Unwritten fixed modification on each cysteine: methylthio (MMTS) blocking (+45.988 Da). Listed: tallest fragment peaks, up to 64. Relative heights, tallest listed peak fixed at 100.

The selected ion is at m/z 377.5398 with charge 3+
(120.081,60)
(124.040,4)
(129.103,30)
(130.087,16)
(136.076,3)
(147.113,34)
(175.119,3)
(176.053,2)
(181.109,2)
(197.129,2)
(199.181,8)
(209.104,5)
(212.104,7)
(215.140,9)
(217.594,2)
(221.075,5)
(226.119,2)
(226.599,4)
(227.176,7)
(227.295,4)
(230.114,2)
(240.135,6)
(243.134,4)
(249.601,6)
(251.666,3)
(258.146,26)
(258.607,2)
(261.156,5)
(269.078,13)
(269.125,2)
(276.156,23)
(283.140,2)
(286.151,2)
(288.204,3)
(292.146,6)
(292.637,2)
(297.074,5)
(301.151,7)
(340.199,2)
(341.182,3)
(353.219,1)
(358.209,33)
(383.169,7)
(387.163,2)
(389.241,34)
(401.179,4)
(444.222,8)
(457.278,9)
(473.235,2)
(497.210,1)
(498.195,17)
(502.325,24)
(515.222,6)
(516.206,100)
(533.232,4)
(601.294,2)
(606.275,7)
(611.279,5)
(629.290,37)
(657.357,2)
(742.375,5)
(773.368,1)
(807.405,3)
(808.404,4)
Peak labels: 147.113 y1, 276.156 y2, 389.241 y3, 502.325 y4, 251.666 y4++, 286.151 b2, 401.179 b3, 516.206 b4, 258.607 b4++, 629.290 b5, 742.375 b6, 129.103 y1-H2O, 130.087 y1-NH3, 258.146 y2-H2O, 269.125 b2-NH3, 383.169 b3-H2O, 498.195 b4-H2O, 249.601 b4-H2O++, 611.279 b5-H2O, 601.294 a5, 199.181 internal IL-CO, 215.140 internal LE-CO, 227.176 internal IL, 243.134 internal LE, 387.163 internal RDD
Best match: ERDDILLEK - confident
Modifications: none
Precursor error: -0.3 ppm
Explained intensity: 63%
Backbone bonds with an ion: 7 of 8
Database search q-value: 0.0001
Precursor neutral mass: 1129.598 Da

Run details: Source organism: Arabidopsis thaliana. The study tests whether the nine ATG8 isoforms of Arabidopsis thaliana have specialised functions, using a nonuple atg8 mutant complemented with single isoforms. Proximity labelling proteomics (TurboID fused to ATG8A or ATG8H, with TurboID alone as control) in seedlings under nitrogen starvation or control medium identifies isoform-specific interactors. Recorded for this sample: strain: Col-0; material: seedlings, 7-day-old; extract: streptavidin pull-down of biotinylated proteins, on-bead trypsin digest. Digestion protease: trypsin. Measured on Orbitrap Exploris 480 (HCD).